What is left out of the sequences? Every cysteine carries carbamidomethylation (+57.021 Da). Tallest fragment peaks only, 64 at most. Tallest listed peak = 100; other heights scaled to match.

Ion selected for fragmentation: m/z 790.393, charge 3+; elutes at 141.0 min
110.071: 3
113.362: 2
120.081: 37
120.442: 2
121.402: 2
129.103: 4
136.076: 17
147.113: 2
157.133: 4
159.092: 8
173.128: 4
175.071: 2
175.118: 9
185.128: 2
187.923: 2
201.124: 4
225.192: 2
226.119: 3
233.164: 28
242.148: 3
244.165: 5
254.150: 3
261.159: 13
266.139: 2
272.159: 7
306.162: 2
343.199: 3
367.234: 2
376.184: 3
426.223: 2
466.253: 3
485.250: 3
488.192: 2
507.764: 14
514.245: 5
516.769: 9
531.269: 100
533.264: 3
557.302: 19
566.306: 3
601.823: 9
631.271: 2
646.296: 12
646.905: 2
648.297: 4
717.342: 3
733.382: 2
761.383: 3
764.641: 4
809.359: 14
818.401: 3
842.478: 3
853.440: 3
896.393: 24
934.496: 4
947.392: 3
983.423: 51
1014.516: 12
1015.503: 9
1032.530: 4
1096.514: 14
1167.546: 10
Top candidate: FLDSNALGLTVAALSSYDPQMR (confidence 90%)
Formula: C104H165N27O34S; Calculated monoisotopic mass: 2368.1733 Da; Share of listed intensity explained: 77%; Backbone bonds with an ion: 15 of 21; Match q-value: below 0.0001; Protein: Nucleolar pre-ribosomal-associated protein 1 (Urb1, Q571H0); Precursor neutral mass: 2368.157 Da; Stretches of unproven order: F1-L2, S4-A6, L9-T10, V11-A12, P19-Q20
Explained peaks:
| m/z | ion |
|---|---|
| 120.081 | Imm-F |
| 136.076 | Imm-Y |
| 157.133 | int(AL-CO) |
| 173.128 | int(TV-CO) |
| 175.071 | int(SS) |
| 175.118 | y1 |
| 185.128 | int(AL) |
| 201.124 | int(TV) |
| 226.119 | int(PQ) |
| 233.164 | a2 |
| 242.148 | int(ALG) |
| 254.150 | int(GLT-H2O) |
| 261.159 | b2 |
| 266.139 | y4^2+ |
| 272.159 | int(GLT) |
| 306.162 | y2 |
| 343.199 | int(TVAA) |
| 376.184 | b3 |
| 514.245 | y4-NH3 |
| 531.269 | y4 |
| 631.271 | b6-NH3 |
| 646.296 | y5 |
| 648.297 | b6 |
| 733.382 | a7 |
| 761.383 | b7 |
| 809.359 | y6 |
| 818.401 | b8 |
| 896.393 | y7 |
| 983.423 | y8 |
| 1014.516 | b10-H2O |
| 1015.503 | b10-NH3 |
| 1032.530 | b10 |
| 1096.514 | y9 |
| 1167.546 | y10 |

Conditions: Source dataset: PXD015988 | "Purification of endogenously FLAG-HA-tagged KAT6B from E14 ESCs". The sample material stems from Mus musculus. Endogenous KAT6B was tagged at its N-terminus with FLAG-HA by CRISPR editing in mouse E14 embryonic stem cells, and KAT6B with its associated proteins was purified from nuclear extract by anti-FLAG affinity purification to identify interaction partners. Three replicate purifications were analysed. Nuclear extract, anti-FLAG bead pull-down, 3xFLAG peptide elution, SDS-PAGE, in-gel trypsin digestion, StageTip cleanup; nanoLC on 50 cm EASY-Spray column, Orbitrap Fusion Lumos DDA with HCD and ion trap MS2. Recorded for this sample: strain: E14 embryonic stem cells; material: nuclear extract; genotype: endogenous N-terminal FLAG-HA-tagged Kat6b; treatment: FLAG affinity purification, bait KAT6B; extract: anti-FLAG pull-down eluate, in-gel trypsin digest. Proteins were proteolysed with trypsin. MS/MS on Orbitrap Fusion Lumos, fragmentation by HCD.